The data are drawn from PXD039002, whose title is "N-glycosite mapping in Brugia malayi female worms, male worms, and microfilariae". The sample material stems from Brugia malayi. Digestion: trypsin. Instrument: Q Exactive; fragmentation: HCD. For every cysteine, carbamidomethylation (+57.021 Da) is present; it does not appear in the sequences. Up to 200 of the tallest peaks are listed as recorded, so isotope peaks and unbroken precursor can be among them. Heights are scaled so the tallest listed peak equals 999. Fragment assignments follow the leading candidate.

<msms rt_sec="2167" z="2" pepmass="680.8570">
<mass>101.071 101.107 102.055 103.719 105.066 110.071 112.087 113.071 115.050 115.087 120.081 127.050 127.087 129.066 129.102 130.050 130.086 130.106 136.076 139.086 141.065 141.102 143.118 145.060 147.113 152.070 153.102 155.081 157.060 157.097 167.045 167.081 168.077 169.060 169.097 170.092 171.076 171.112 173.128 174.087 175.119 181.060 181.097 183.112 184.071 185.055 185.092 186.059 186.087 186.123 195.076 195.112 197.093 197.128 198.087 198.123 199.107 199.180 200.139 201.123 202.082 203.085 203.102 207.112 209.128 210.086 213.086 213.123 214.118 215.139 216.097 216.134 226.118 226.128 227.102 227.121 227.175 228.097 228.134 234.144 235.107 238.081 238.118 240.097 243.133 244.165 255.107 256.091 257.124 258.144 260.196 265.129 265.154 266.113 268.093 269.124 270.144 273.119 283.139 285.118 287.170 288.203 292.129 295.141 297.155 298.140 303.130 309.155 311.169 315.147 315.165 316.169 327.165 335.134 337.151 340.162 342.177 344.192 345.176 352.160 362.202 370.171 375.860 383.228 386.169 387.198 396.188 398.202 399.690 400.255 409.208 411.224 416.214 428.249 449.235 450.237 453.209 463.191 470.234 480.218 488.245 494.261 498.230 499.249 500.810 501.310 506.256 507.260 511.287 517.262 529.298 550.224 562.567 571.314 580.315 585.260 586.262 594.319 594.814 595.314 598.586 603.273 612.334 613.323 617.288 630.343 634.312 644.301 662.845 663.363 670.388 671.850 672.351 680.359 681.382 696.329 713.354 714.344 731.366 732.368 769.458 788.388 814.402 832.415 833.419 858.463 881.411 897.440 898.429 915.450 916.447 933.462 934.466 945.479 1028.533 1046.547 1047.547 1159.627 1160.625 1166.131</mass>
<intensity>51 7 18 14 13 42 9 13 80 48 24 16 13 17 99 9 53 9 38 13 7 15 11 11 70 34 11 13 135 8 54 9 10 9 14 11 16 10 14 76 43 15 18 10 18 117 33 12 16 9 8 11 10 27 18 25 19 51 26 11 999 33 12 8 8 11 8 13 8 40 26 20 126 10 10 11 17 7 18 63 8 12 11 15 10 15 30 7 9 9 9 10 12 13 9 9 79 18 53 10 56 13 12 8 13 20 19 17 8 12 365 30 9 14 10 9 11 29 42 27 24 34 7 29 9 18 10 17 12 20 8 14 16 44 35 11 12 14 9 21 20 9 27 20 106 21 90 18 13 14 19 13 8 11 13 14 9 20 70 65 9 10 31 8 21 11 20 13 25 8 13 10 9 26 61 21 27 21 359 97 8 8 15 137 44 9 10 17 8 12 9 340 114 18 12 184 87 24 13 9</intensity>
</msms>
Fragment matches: immonium Q = 101.071 | immonium K = 101.107 | GS-H2O internal = 127.050 | y1-H2O = 129.102 | y1-NH3 = 130.086 | y1-H2O M+1 = 130.106 | GS internal = 145.060 | y1 = 147.113 | TP-CO internal = 171.112 | a2 = 174.087 | TP-H2O internal = 181.097 | b2-H2O = 184.071 | b2-NH3 = 185.055 | TT-H2O internal = 185.092 | b2-NH3 M+1 = 186.059 | QG internal = 186.087 | IT-H2O internal = 197.128 | SQ-H2O internal = 198.087 | PQ-CO internal = 198.123 | TP internal = 199.107 | II-CO internal = 199.180 | NI-CO internal = 200.139 | b2 = 202.082 | b2 M+1 = 203.085 | TT internal = 203.102 | IT internal = 215.139 | SQ internal = 216.097 | y2-H2O = 216.134 | PQ internal = 226.118 | PQ internal M+1 = 227.121 | II internal = 227.175 | NI internal = 228.134 | y2 = 234.144 | QGS-H2O internal = 255.107 | QGS internal = 273.119 | PQG internal = 283.139 | SQS-H2O internal = 285.118 | a3 = 287.170 | b3-H2O = 297.155 | b3-NH3 = 298.140 | SQS internal = 303.130 | TPQ-H2O internal = 309.155 | b3 = 315.165 | b3 M+1 = 316.169 | TPQ internal = 327.165 | y3-H2O = 344.192 | y3-NH3 = 345.176 | y3 = 362.202 | PQGS internal = 370.171 | a4 = 400.255 | b4-NH3 = 411.224 | b4 = 428.249 | y4 = 449.235 | y4 M+1 = 450.237 | y5-H2O = 488.245 | PQGSQ internal = 498.230 | y5 = 506.256 | y5 M+1 = 507.260 | b5-H2O = 511.287 | b5 = 529.298 | y11-H2O^2 = 571.314 | y11^2 = 580.315 | PQGSQS internal = 585.260 | PQGSQS internal M+1 = 586.262 | b6-H2O = 612.334 | b6-NH3 = 613.323 | y6-NH3 = 617.288 | b6 = 630.343 | y6 = 634.312 | precursor-H2O^2 = 671.850 | precursor-H2O^2 M+1 = 672.351 | y7-H2O = 713.354 | y7-NH3 = 714.344 | y7 = 731.366 | y7 M+1 = 732.368 | y8-H2O = 814.402 | y8 = 832.415 | y8 M+1 = 833.419 | y9-H2O = 915.450 | y9-H2O M+1 = 916.447 | y9 = 933.462 | y9 M+1 = 934.466 | y10-H2O = 1028.533 | y10 = 1046.547 | y10 M+1 = 1047.547 | y11 = 1159.627 | y11 M+1 = 1160.625
Best hit: SNIITTPQGSQSK (99%)
Formula: C56H97N17O22
Monoisotopic mass: 1359.6994 Da
Mass error: +0.0 ppm
Intensity explained: 70%
Order not fixed by the main ion series: S1-N2